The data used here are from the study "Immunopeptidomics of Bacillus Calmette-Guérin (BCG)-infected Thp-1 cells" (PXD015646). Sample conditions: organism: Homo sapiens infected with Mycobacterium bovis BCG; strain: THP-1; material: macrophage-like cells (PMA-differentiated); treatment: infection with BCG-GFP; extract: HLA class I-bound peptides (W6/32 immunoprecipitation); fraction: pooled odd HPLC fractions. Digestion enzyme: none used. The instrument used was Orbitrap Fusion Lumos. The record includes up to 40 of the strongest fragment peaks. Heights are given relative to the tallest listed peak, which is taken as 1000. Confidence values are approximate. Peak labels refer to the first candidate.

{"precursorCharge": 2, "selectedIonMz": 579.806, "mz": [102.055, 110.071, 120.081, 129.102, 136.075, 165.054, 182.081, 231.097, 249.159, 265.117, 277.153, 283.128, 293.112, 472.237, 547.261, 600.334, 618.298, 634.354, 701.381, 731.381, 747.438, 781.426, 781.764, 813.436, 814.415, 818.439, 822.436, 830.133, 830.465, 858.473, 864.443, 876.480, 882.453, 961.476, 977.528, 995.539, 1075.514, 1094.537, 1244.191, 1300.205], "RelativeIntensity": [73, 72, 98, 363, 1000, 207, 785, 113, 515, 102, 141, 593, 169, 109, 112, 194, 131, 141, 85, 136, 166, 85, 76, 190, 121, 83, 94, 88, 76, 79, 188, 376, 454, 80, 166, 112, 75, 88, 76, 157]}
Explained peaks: 182.081 y1, 283.128 y2, 882.453 y7, 995.539 y8, 277.153 b2, 634.354 b5, 747.438 b6, 876.480 b7, 977.528 b8, 265.117 y2-18, 864.443 y7-18, 858.473 b7-18, 249.159 a2, 231.097 int. ET, 472.237 int. TQLE, 102.055 imm E, 136.075 imm Y
Call: YLKTQLETY
How sure: high
Other contenders: n/a
PTMs: none
Elemental formula: C54H83N11O17
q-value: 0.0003
Precursor neutral mass: 1157.597 Da